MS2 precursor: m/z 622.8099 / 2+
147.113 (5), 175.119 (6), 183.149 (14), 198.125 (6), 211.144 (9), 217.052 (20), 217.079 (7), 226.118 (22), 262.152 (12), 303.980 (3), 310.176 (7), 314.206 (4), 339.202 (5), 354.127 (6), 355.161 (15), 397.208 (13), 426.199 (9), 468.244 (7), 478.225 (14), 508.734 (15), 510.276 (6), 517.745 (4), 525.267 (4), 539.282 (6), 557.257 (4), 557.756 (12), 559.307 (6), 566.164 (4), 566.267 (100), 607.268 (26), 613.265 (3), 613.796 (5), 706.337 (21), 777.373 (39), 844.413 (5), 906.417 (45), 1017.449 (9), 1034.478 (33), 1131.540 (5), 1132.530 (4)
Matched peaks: 175.119 (y1 +R), 262.152 (y2 +S), 478.225 (y4 +SE), 607.268 (y5 +E), 706.337 (y6 +V), 777.373 (y7 +A), 906.417 (y8 +E), 1034.478 (y9 +Q), 517.745 (y9^2+), 566.267 (y10^2+ +P), 211.144 (b2 +LP), 339.202 (b3 +Q), 468.244 (b4 +E), 539.282 (b5 +A), 1017.449 (y9-NH3), 508.734 (y9-H2O^2+), 557.257 (y10-H2O^2+), 557.756 (y10-NH3^2+), 183.149 (a2), 198.125 (internal PQ-CO), 226.118 (internal PQ), 355.161 (internal PQE), 426.199 (internal PQEA), 525.267 (internal PQEAV)
Candidate peptides:
- LPQEAVESESR (99%)
Modifications: none | Elemental formula: C51H85N15O21 | Theoretical neutral mass: 1243.6044 Da | Precursor mass error: +0.6 ppm | Share of listed intensity explained: 81% | Cleavages seen: 9 of 10 | Protein: Brevican core protein (BCAN, Q28062) | Species: Bos taurus | Residues the ladder does not order: S8-E9

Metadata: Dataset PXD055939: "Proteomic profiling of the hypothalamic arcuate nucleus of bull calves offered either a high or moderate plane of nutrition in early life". The origin of the sample is Bos taurus. Conditions of this sample: material: hypothalamic arcuate nucleus. Enzyme: trypsin. How were the spectra acquired? On Q Exactive HF, using HCD.